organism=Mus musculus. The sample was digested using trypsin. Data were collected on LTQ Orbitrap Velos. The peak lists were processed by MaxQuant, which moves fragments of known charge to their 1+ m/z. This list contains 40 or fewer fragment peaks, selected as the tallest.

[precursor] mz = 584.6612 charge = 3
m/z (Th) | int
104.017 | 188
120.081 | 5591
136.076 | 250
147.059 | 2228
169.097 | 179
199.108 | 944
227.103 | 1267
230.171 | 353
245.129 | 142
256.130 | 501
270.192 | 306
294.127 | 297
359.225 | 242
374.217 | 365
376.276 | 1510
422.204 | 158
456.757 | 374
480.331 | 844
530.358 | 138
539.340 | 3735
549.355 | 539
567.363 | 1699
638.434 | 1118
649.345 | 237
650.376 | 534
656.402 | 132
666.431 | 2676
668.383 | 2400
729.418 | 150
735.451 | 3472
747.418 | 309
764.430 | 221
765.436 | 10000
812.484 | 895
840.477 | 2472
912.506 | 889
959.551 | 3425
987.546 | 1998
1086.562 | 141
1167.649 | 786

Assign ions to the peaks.
y1+ +K[+229.1629]	376.276
y2+ +Y	539.340
y3+ +E	668.383
y4+ +P	765.436
y5+ +F	912.506
y5++	456.757
b2+ +RI	270.192
b4+ +PL	480.331
b5+ +S	567.363
b6+ +V	666.431
b7+ +C[+71.0371]	840.477
b8+ +F	987.546
y3-H2O+	650.376
y4-H2O+	747.418
y4-H2O++	374.217
b5-H2O+	549.355
a6+	638.434
a7+	812.484
a8+	959.551
PE-CO internal	199.108
PE internal	227.103
FP internal	245.129
imm F	120.081
imm Y	136.076
whole tag	230.171

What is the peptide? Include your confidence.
{"RIPLSVC[+71.0371]FPEYK[+229.1629]": 0.99}

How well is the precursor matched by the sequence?
With a calculated m/z of 584.6620, the error comes to -1.4 ppm.